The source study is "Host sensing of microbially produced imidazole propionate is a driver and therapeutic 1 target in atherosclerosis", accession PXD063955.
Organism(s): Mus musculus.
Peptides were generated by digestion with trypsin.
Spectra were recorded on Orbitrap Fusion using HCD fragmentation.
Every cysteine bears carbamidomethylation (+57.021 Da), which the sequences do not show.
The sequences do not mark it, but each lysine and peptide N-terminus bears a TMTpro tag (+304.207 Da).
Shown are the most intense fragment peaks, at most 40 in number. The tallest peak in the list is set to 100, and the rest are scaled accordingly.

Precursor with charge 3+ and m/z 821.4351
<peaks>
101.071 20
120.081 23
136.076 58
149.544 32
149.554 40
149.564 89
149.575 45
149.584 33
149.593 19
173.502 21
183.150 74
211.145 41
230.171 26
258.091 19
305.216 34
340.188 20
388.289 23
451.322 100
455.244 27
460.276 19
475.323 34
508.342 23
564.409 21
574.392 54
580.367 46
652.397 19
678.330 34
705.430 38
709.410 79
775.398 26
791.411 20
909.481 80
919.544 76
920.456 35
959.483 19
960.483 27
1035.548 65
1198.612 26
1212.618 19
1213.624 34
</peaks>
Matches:
- AVVMDSQYLIEPCGSGK 0.99
Modified residues: only the fixed ones
Chemical formula: C95[13C]14H178N22[15N]4O33S2
Calculated mass: 2461.2842 Da
Backbone bonds with an ion: 9 of 16
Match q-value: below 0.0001
Protein: StAR-related lipid transfer protein 13 (Stard13, Q923Q2)
Residues: 1047-1063
Taxon: Mus musculus
Measured neutral mass: 2461.283 Da
Residues whose order the peaks leave open: A1-V2, D5-Q7, L9-E11, P12-C13, G14-S15
Peaks accounted for: 451.322 is y1 | 508.342 is y2 | 652.397 is y4 | 909.481 is y6 | 455.244 is y6²⁺ | 475.323 is b2 | 574.392 is b3 | 705.430 is b4 | 1035.548 is b7 | 1198.612 is b8 | 340.188 is internal IEP | 101.071 is Q immonium | 136.076 is Y immonium | 305.216 is whole tag